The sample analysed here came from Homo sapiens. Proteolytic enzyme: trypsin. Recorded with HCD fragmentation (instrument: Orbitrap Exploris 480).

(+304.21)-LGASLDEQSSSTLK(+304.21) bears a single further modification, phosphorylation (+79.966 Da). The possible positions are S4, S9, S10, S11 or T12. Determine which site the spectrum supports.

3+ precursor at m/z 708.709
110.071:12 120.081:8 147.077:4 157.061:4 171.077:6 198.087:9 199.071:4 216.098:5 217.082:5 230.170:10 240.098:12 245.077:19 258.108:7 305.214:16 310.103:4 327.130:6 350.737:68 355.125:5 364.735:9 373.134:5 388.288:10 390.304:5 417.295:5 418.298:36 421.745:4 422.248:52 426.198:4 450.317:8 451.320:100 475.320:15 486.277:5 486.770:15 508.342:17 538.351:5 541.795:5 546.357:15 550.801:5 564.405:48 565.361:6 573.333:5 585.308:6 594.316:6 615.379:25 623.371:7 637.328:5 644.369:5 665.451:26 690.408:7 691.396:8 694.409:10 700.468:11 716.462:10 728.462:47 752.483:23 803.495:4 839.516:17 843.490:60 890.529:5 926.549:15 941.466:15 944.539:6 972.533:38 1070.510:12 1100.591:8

Take y6 at 926.549, b6 at 941.466 and b7 at 1070.510: this evidence fits S4 and not S9. There is a fit between y5 at 839.516, y6 at 926.549 and b6 at 941.466 and S4, and none between y5 at 839.516, y6 at 926.549 and b6 at 941.466 and S10. Ion(s) y4 at 752.483, y5 at 839.516 and y6 at 926.549: match for S4, no match for S11. Site: S4. Peptide: (+304.21)-LGAS(+79.97)LDEQSSSTLK(+304.21).

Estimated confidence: 0.99
What each peak is:
  451.320 y1
  564.405 y2
  665.451 y3
  752.483 y4
  839.516 y5
  926.549 y6
  418.298 b1
  475.320 b2
  546.357 b3
  941.466 b6
  1070.510 b7
  615.379 b4-H3PO4
  728.462 b5-H3PO4
  843.490 b6-H3PO4
  972.533 b7-H3PO4
  1100.591 b8-H3PO4
  390.304 a1
  198.087 internal QS-H2O
  216.098 internal QS
  217.082 internal DE-CO
  240.098 internal EQ-H2O
  245.077 internal DE
  258.108 internal EQ
  355.125 internal DEQ-H2O
  373.134 internal DEQ
  305.214 intact tag